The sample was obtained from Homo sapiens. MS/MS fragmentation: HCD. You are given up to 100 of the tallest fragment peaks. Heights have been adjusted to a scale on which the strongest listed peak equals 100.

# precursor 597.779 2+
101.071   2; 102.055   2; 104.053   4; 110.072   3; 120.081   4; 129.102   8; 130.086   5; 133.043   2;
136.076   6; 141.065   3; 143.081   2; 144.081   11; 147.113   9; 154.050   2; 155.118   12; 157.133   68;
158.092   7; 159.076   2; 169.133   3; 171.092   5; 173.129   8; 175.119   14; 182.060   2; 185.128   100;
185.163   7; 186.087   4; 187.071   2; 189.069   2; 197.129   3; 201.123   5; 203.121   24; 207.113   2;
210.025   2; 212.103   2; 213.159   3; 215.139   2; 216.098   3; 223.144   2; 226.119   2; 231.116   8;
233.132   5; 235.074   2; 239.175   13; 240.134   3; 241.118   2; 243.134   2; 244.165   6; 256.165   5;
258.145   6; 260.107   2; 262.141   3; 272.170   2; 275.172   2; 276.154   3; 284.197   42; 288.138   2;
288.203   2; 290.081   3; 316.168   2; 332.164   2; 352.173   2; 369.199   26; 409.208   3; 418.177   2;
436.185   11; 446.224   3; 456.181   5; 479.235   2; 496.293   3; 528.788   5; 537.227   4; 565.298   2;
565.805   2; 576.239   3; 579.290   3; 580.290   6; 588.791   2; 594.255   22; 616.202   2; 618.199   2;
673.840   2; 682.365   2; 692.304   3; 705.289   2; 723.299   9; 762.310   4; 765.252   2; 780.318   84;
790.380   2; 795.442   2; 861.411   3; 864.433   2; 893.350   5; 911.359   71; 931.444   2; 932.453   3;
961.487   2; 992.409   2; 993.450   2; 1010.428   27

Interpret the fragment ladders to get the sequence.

With a charge of 2+, the precursor at m/z 597.779 amounts to 1193.543 Da as a neutral molecule.

For the y series, read from the C-terminus and start from water plus a proton (19.018):
y1 147.113: +128.095 = K
y2 276.154: +129.041 = E
y3 436.185: +160.031 = C(+57.02)
y5 594.255: +158.070 = possibly A + S, or G + T (order not shown)
y6 723.299: +129.044 = E
y7 780.318: +57.019 = G
y8 911.359: +131.041 = M
y9 1010.428: +99.069 = V
Difference between MH+ and the last y ion: 184.12 = possibly A + L/I (order not shown)

b-ion series, N-terminus onward, starting at 1.007 (a proton):
b2 185.128: +184.121 = possibly A + L/I (order not shown)
b3 284.197: +99.069 = V

So far the sequence reads <gap 184.121>VMGE<gap 158.070>C(cam)EK, with masses in place of the unread parts.

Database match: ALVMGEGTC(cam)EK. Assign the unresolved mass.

184.121 = AL (calculated 184.121)
158.070 = GT (calculated 158.069)
The whole peptide comes to 1193.542 Da, against 1193.543 measured.

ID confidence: 0.99
Annotated peaks:
147.113: y1
276.154: y2
436.185: y3
594.255: y5
723.299: y6
780.318: y7
911.359: y8
456.181: y8^2
1010.428: y9
185.128: b2
284.197: b3
129.102: y1-H2O
130.086: y1-NH3
258.145: y2-H2O
418.177: y3-H2O
576.239: y5-H2O
705.289: y6-H2O
762.310: y7-H2O
893.350: y8-H2O
992.409: y9-H2O
157.133: a2
141.065: internal GT-H2O
159.076: internal GT
185.163: internal LV-CO
187.071: internal GE
189.069: internal MG
203.121: internal VM-CO
213.159: internal LV
231.116: internal VM
288.138: internal VMG
290.081: internal C(cam)E
102.055: immonium E
104.053: immonium M
133.043: immonium C(cam)